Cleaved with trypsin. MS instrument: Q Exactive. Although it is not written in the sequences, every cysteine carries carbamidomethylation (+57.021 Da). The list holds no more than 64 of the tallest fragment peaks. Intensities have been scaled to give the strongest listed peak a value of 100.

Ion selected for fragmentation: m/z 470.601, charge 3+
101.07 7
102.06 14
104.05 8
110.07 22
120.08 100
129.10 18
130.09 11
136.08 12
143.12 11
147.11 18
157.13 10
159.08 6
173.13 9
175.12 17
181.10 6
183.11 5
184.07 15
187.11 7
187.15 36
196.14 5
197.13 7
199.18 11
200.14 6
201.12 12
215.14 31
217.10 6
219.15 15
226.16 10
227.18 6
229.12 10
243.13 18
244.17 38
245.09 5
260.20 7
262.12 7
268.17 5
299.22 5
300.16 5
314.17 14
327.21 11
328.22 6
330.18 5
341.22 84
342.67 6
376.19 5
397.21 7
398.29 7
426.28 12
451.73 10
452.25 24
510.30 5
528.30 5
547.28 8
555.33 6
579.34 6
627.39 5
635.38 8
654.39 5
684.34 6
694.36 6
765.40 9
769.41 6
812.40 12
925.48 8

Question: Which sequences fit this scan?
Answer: TLLEAIDAIEPPK
Certainty: 0.99

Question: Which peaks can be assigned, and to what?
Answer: 147.11 y1+, 244.17 y2+, 341.22 y3+, 654.39 y6+, 769.41 y7+, 215.14 b2+, 328.22 b3+, 528.30 b5+, 129.10 y1-H2O+, 130.09 y1-NH3+, 226.16 y2-H2O+, 452.25 y4-H2O+, 197.13 b2-H2O+, 187.15 a2+, 300.16 internal-AID, 314.17 internal-LEA, 102.06 immonium E

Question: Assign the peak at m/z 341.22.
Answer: What appears at m/z 341.22 is y3+, namely the last 3 residues (PPK), charge 1+.